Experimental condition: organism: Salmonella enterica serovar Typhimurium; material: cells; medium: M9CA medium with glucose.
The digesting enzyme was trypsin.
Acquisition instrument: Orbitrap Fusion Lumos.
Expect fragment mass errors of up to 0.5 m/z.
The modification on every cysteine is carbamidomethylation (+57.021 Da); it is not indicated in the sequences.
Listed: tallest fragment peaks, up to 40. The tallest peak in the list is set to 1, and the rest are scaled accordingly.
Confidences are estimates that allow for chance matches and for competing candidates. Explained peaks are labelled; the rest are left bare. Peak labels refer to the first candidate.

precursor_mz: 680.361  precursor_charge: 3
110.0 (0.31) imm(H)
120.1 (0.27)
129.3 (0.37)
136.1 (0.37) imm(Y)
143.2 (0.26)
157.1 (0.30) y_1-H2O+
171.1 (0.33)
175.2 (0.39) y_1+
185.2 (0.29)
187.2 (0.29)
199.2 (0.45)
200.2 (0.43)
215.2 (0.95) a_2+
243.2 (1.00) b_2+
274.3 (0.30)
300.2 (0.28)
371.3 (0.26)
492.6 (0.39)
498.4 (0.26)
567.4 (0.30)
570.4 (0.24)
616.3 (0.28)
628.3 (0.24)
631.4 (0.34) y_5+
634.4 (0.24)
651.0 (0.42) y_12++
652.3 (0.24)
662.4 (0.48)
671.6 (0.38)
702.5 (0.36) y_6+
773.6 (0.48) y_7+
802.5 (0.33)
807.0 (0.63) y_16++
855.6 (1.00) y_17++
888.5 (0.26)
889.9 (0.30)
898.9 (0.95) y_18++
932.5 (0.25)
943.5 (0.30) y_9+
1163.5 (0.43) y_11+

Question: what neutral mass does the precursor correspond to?
2038.061 Da, where the mass equals 3 times (m/z − 1.00728).

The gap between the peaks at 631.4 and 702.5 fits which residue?
A residue mass of 71.0, that of alanine (A), matches the observed gap of 71.1.

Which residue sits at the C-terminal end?
Arginine (R)

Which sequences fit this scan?
  LESPGGVVHGYGLAASQLQR | 99%

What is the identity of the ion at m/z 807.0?
m/z 807.0 represents y_16++, namely the last 16 residues (GGVVHGYGLAASQLQR), charge 2+.

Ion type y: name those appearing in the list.
y1, y5, y6, y7, y9, y11, y12, y16, y17 and y18.